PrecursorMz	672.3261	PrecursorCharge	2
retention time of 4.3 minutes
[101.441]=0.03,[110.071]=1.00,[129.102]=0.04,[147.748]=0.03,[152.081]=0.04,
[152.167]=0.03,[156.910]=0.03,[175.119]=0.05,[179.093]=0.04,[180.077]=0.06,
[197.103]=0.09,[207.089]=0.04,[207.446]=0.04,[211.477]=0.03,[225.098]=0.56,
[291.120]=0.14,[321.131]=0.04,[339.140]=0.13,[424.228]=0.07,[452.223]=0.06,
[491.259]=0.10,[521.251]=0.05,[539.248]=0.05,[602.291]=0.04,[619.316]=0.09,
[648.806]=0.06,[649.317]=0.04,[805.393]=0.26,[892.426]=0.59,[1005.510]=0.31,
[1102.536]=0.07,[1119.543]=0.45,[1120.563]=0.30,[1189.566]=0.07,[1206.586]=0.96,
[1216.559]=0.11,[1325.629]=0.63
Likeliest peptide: HSNLSWQSQTR 99%
Calculated mass: 1342.6378 Da; Precursor mass error: -0.1 ppm; Backbone bonds with an ion: 8 of 10; Measured neutral mass: 1342.638 Da; Order not shown by the fragments: S8-T10
Interpreted peaks:
  110.071 imm(H)
  175.119 y1
  197.103 a2
  207.089 b2-H2O
  225.098 b2
  321.131 b3-H2O
  339.140 b3
  424.228 a4
  452.223 b4
  491.259 y4
  521.251 b5-H2O
  602.291 y5-NH3
  619.316 y5
  805.393 y6
  892.426 y7
  1005.510 y8
  1102.536 y9-NH3
  1119.543 y9
  1189.566 y10-NH3
  1206.586 y10

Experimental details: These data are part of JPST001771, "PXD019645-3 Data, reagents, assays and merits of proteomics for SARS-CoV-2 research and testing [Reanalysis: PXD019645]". Sample conditions: material: cells. Proteins were subjected to digestion with trypsin. Recorded on Orbitrap Fusion Lumos.